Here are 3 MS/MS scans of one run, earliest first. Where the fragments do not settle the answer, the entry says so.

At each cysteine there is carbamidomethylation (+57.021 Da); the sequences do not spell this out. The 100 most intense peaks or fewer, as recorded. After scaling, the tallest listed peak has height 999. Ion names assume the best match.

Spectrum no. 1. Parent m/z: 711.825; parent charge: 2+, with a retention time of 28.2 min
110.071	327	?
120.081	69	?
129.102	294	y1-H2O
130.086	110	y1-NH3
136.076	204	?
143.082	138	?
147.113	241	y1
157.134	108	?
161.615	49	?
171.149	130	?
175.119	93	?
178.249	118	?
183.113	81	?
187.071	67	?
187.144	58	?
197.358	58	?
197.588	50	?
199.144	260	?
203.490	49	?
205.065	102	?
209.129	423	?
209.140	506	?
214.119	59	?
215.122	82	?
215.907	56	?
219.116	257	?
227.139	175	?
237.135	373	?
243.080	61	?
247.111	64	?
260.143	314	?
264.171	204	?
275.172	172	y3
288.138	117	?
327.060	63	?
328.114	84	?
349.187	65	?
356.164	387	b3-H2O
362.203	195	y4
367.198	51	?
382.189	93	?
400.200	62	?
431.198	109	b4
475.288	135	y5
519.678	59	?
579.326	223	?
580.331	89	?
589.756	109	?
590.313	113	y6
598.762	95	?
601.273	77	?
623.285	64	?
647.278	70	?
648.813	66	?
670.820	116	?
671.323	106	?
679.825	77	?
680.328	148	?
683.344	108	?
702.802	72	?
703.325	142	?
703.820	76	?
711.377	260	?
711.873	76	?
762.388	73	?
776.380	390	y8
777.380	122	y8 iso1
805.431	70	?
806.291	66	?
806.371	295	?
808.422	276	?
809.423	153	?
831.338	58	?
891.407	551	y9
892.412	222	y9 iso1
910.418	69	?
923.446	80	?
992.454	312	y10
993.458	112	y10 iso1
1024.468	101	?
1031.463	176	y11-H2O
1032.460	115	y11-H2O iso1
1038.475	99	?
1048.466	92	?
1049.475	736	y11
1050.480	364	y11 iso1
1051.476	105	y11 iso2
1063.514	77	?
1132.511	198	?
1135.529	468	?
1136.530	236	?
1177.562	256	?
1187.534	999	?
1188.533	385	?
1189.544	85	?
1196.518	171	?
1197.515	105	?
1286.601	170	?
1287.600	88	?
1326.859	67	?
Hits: {"[Formyl]-LTMGTDGEDLSGAK": "75%", "LT[Formyl]MGTDGEDLSGAK": "5%"}
Measured neutral mass: 1421.635 Da

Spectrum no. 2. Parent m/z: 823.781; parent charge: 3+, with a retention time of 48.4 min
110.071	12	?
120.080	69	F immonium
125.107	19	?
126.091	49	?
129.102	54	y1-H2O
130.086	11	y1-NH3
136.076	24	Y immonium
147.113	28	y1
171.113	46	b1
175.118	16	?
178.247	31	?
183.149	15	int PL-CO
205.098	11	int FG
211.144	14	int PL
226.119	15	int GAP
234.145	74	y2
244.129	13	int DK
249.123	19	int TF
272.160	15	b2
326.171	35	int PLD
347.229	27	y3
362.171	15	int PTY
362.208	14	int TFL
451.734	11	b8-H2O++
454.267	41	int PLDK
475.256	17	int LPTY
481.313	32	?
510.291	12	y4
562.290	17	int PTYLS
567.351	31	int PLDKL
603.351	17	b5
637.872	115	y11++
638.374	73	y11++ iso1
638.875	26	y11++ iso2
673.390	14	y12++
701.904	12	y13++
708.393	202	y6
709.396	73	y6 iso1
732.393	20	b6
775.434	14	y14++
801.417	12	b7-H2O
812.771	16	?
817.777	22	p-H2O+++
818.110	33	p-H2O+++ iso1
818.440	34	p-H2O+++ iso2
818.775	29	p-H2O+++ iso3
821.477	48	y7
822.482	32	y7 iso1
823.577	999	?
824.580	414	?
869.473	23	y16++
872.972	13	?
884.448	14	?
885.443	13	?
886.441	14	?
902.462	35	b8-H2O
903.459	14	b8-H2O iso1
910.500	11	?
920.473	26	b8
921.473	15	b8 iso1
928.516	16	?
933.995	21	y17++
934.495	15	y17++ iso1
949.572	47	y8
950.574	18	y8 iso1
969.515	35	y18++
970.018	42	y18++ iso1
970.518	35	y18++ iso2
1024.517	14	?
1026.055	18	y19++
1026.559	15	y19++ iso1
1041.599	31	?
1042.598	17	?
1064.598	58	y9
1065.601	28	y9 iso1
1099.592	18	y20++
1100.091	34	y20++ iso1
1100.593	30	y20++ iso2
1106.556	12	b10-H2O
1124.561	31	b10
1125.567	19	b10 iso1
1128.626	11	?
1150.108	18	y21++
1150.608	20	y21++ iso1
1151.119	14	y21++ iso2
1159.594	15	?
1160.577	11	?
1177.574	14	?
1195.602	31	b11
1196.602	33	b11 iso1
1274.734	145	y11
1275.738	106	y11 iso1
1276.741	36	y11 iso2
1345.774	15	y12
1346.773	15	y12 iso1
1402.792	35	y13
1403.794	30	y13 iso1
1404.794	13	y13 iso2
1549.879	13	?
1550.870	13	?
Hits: {"[Acetyl]-KTFLAESTFGAPLDKLPTYLSK": "90%"}
PTMs: acetylation on the N-terminus
Bond coverage: 18 of 21
Measured neutral mass: 2468.321 Da

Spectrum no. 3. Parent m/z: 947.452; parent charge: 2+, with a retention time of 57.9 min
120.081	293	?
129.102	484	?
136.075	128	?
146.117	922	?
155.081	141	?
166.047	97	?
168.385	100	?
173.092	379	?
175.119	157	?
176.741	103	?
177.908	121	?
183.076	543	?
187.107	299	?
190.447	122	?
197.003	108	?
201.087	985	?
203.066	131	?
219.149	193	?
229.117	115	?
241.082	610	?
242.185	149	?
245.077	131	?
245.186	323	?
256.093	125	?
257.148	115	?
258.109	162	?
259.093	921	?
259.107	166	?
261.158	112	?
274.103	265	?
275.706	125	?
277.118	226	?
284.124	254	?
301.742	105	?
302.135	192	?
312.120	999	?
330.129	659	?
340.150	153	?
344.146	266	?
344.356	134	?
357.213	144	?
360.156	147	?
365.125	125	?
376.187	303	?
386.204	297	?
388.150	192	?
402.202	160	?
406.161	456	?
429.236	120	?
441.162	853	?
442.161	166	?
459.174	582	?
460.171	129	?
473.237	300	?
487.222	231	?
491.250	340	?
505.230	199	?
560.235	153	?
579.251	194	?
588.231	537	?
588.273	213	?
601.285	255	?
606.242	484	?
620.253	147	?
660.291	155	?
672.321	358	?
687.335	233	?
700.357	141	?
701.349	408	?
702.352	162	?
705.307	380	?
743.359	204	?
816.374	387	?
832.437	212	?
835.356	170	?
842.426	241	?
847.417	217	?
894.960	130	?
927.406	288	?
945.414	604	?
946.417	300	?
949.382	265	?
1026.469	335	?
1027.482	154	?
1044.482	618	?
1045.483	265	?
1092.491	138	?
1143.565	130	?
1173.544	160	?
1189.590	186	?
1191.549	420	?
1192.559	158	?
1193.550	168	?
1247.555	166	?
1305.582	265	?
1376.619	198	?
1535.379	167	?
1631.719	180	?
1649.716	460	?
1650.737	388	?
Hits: unidentified
Measured neutral mass: 1892.889 Da

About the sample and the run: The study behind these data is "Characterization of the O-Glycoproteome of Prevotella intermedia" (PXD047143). Origin (species): Prevotella intermedia ATCC 25611 = DSM 20706. Protease used: trypsin. Instrument used: Orbitrap Fusion Lumos.